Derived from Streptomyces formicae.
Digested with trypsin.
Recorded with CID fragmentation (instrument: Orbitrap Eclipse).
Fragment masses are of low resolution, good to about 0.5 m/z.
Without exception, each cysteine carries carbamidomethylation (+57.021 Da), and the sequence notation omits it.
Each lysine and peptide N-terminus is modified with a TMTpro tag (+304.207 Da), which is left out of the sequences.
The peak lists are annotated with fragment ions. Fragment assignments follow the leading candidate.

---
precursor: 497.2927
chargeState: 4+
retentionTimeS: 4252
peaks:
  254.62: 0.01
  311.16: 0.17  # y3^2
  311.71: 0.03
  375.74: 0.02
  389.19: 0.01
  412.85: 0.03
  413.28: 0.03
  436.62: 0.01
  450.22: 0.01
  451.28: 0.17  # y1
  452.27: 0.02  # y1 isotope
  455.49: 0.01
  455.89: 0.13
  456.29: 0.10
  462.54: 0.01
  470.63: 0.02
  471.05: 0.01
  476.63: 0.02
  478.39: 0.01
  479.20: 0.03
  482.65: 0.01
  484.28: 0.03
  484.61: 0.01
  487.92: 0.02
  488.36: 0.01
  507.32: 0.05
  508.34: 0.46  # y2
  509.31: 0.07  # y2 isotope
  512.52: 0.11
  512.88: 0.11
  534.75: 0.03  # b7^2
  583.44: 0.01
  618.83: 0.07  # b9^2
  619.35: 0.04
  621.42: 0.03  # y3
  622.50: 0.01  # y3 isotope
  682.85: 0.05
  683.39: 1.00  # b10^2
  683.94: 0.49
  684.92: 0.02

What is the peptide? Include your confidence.
* IVHADIDPAEIGK (prob. 0.98)

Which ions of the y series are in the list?
y1, y2 and y3.

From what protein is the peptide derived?
Acetolactate synthase (KY5_5671, A0A291QG58), residues 345 to 357; it is shared, with other genes numbering 1.